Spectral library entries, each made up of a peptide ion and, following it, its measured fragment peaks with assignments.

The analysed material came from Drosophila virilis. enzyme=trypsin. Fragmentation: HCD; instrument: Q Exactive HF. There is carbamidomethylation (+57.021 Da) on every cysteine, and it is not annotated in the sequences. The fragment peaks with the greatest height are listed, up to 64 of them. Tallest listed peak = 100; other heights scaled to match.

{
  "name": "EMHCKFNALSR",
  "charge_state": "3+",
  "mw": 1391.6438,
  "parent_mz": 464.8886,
  "mass": [103.022, 110.072, 115.022, 118.999, 120.081, 129.103, 131.445, 134.994, 136.076, 141.102, 145.033, 147.390, 155.093, 158.092, 160.043, 164.720, 167.082, 175.119, 176.020, 178.053, 185.093, 187.145, 194.032, 205.037, 210.026, 212.021, 212.042, 233.095, 245.125, 260.592, 262.057, 262.151, 263.637, 267.961, 269.105, 269.955, 298.099, 303.434, 360.029, 361.026, 375.235, 378.195, 380.139, 394.174, 399.165, 399.668, 401.950, 403.945, 418.241, 422.211, 431.087, 446.273, 453.211, 458.886, 498.258, 560.318, 561.310, 566.792, 707.389, 715.375, 835.472, 995.508, 1208.156],
  "ab": [8, 71, 8, 11, 60, 44, 5, 10, 8, 8, 10, 5, 9, 5, 25, 6, 23, 22, 12, 40, 23, 23, 22, 8, 100, 7, 23, 20, 8, 6, 9, 37, 9, 9, 6, 9, 9, 62, 12, 76, 47, 29, 11, 22, 7, 7, 7, 8, 8, 6, 38, 63, 11, 26, 13, 48, 8, 43, 37, 24, 9, 12, 6],
  "ion": ["", "imm. H", "", "", "imm. F", "", "", "", "", "", "", "", "", "y1-NH3", "", "", "", "y1", "", "", "", "", "", "", "", "", "", "a2", "y2-NH3", "", "", "y2", "", "", "", "", "", "", "", "", "y3", "y9+++", "b3-H2O", "", "", "", "", "", "y7++", "", "", "y4", "", "precursor-H2O+++", "y8++", "y5", "", "y9++", "y6", "", "y7", "y8", ""]
}
Certainty: 99%

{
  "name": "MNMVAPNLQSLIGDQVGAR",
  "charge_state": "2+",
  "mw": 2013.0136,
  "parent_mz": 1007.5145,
  "mass": [142.033, 153.981, 163.083, 163.100, 175.120, 178.054, 203.122, 210.026, 212.104, 217.475, 218.095, 246.091, 303.180, 303.429, 317.128, 325.188, 345.161, 372.174, 377.132, 379.129, 379.208, 399.171, 416.196, 431.181, 453.247, 471.240, 476.201, 502.220, 530.218, 530.306, 702.353, 713.353, 734.397, 762.882, 769.921, 815.445, 826.900, 876.406, 928.522, 1015.558, 1126.586, 1143.605, 1256.696, 1367.714, 1370.741, 1450.775, 1467.794, 1538.833, 1540.794, 1637.900],
  "ab": [2, 1, 3, 1, 2, 2, 2, 3, 4, 2, 2, 41, 7, 15, 8, 3, 4, 3, 32, 2, 2, 2, 8, 3, 3, 6, 8, 4, 4, 16, 26, 2, 7, 2, 3, 14, 3, 2, 9, 22, 3, 15, 4, 2, 7, 4, 100, 33, 3, 4],
  "ion": ["", "", "", "", "y1", "", "", "", "int. PN", "", "a2", "b2", "y3", "", "", "int. PNL", "int. NMV", "", "b3", "", "", "", "int. NMVA", "", "int. PNLQ", "", "b4", "", "", "y5", "y7", "", "y14++", "", "y15++", "y8", "", "", "y9", "y10", "y11-NH3", "y11", "y12", "", "y13", "y14-NH3", "y14", "y15", "", "y16"]
}
Certainty: 99%